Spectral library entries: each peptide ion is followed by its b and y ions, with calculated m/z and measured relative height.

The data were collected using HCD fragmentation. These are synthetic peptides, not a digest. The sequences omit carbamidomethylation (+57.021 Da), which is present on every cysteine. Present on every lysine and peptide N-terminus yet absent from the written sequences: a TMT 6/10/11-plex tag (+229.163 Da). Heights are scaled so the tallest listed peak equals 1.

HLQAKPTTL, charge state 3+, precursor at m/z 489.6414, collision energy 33
132.102,0.020 y1 / 233.150,0.090 y2
240.660,0.010 b2^2+ / 304.690,0.140 b3^2+
334.197,0.020 y3 / 340.208,0.050 b4^2+
367.229,0.120 b1 / 431.250,0.130 y4
518.837,1.000 b5^2+ / 608.372,0.030 b3
617.887,0.050 b7^2+ / 668.411,0.020 b8^2+
679.409,0.020 b4 / 788.508,0.030 y5
859.545,0.030 y6

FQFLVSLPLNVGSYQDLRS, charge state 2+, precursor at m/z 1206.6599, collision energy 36
262.151,0.060 y2 / 375.235,1.000 y3
377.239,0.500 b1 / 490.262,0.060 y4
505.297,0.740 b2 / 618.321,0.040 y5
652.366,0.800 b3 / 765.450,1.000 b4
781.384,0.040 y6 / 864.518,0.780 b5
868.416,0.040 y7 / 925.437,0.180 y8
951.550,0.690 b6 / 1024.506,0.080 y9
1064.634,0.300 b7 / 1138.549,0.110 y10
1154.139,0.050 b18^2+ / 1161.687,0.020 b8
1251.633,0.050 y11 / 1274.771,0.040 b9
1348.686,0.900 y12 / 1388.814,0.030 b10
1461.770,0.180 y13 / 1487.882,0.030 b11
1548.802,0.400 y14 / 1647.870,0.190 y15
1760.954,0.080 y16 / 1908.023,0.060 y17

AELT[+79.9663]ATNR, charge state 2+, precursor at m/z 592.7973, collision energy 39
175.119,1.000 y1 / 289.162,0.160 y2
301.207,0.390 b1 / 390.210,0.130 y3
430.250,0.770 b2 / 461.247,0.410 y4
543.334,0.370 b3 / 896.433,0.040 b6

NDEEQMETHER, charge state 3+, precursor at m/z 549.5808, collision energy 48
175.119,0.360 y1 / 221.114,0.090 y3^2+
271.638,0.030 y4^2+ / 304.162,0.190 y2
344.213,0.210 b1 / 441.220,0.170 y3
459.240,1.000 b2 / 542.268,0.260 y4
588.283,0.580 b3 / 671.311,0.180 y5
717.325,0.250 b4 / 802.351,0.100 y6
845.384,0.090 b5 / 930.410,0.010 y7

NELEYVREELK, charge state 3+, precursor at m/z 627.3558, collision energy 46
344.213,0.320 b1 / 376.276,0.480 y1
452.277,0.020 y5^2+ / 473.256,0.880 b2
489.360,0.300 y2 / 501.811,0.020 y6^2+
567.311,0.040 b7^2+ / 583.343,0.070 y7^2+
586.340,0.480 b3 / 618.402,0.150 y3
631.833,0.010 b8^2+ / 647.864,0.020 y8^2+
696.354,0.050 b9^2+ / 704.406,0.040 y9^2+
715.382,1.000 b4 / 747.445,0.180 y4
768.927,0.010 y10^2+ / 878.446,0.280 b5
903.546,0.010 y5 / 977.514,0.070 b6
1294.720,0.010 y8

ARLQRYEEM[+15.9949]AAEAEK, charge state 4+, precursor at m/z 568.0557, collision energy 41
229.158,0.040 b2^2+ / 285.522,0.020 b5^3+
301.207,0.020 b1 / 376.276,1.000 y1
382.891,0.130 b7^3+ / 425.905,0.400 b8^3+
427.780,0.060 b5^2+ / 457.308,0.010 b2
474.917,0.200 b9^3+ / 498.596,0.080 b10^3+
505.318,0.780 y2 / 522.275,0.020 b11^3+
573.833,0.090 b7^2+ / 576.355,0.800 y3
638.354,0.210 b8^2+ / 705.398,0.390 y4
711.872,0.050 b9^2+ / 747.390,0.030 b10^2+
776.435,0.120 y5

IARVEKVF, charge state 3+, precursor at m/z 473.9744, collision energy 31
166.086,0.605 y1 / 265.155,0.184 y2
285.700,0.658 b3^2+ / 343.254,0.421 b1
399.755,0.605 b5^2+ / 414.291,0.395 b2
539.335,0.710 y7^2+ / 578.384,0.211 b6^2+
622.413,1.000 y3 / 751.455,0.447 y4
798.503,0.158 b5 / 850.524,0.368 y5

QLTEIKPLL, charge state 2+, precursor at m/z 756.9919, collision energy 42
245.186,0.040 y2 / 342.239,0.090 y3
358.229,1.000 b1 / 471.313,0.340 b2
572.361,0.450 b3 / 586.376,0.420 b6^2+
634.903,0.030 b7^2+ / 691.445,0.050 b8^2+
699.497,0.270 y4 / 701.403,0.810 b4
812.581,0.060 y5 / 814.487,0.410 b5
941.623,0.040 y6 / 1042.671,0.060 y7
1155.755,0.040 y8

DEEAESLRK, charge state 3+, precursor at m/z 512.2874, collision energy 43
323.234,0.060 y3^2+ / 345.197,0.480 b1
366.750,0.480 y4^2+ / 376.276,0.940 y1
431.271,0.050 y5^2+ / 466.790,0.390 y6^2+
474.240,0.490 b2 / 531.311,0.200 y7^2+
580.293,0.090 b8^2+ / 595.833,0.320 y8^2+
603.282,1.000 b3 / 674.319,0.680 b4
803.362,0.430 b5 / 890.394,0.240 b6

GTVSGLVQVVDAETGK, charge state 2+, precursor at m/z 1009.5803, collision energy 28
287.192,0.070 b1 / 376.276,0.150 y1
388.239,0.160 b2 / 433.297,0.250 y2
487.308,0.380 b3 / 534.345,0.460 y3
574.340,0.250 b4 / 631.361,0.170 b5
663.387,0.190 y4 / 734.425,1.000 y5
744.445,0.470 b6 / 843.514,0.570 b7
849.452,0.430 y6 / 948.520,0.440 y7
971.572,0.360 b8 / 1047.588,0.260 y8
1070.641,0.370 b9 / 1169.709,0.220 b10
1175.647,0.310 y9 / 1274.715,0.220 y10
1284.736,0.470 b11 / 1355.773,0.040 b12
1387.799,0.030 y11 / 1444.821,0.090 y12
1484.816,0.130 b13 / 1531.853,0.140 y13
1585.864,0.040 b14

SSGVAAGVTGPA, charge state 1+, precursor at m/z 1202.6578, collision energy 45
187.108,0.250 y2 / 244.129,0.060 y3
317.202,0.300 b1 / 404.234,0.390 b2
461.256,1.000 b3 / 560.324,0.690 b4
631.361,0.460 b5 / 702.398,0.200 b6
759.420,0.150 b7

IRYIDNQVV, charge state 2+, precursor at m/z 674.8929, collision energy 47
118.086,0.070 y1 / 217.155,0.040 y2
343.254,0.200 b1 / 388.255,0.060 b4^2+
445.768,1.000 b5^2+ / 499.355,0.130 b2
502.790,0.220 b6^2+ / 566.819,0.070 b7^2+
662.419,0.060 b3 / 775.503,0.050 b4
890.530,0.360 b5 / 1004.573,0.210 b6
1132.631,0.020 b7

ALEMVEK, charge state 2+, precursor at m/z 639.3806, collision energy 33
301.207,1.000 b1 / 376.276,0.820 y1
414.291,0.650 b2 / 505.318,0.620 y2
543.334,0.970 b3 / 604.387,0.510 y3
674.374,0.610 b4 / 735.427,0.660 y4
773.443,0.450 b5 / 864.470,0.480 y5
902.485,0.330 b6 / 977.554,0.380 y6

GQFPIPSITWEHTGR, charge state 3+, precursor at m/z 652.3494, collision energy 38
175.119,0.020 y1 / 232.140,0.020 y2
235.627,0.010 y4^2+ / 287.192,0.010 b1
333.188,0.040 y3 / 393.188,0.010 y6^2+
415.250,0.310 b2 / 443.712,0.030 y7^2+
470.247,0.130 y4 / 500.254,0.010 y8^2+
543.770,0.020 y9^2+ / 562.319,1.000 b3
592.296,0.060 y10^2+ / 599.290,0.100 y5
659.371,0.080 b4 / 772.456,0.250 b5
785.369,0.110 y6 / 886.417,0.180 y7
956.540,0.030 b7 / 999.501,0.040 y8
1086.533,0.070 y9 / 1183.585,0.270 y10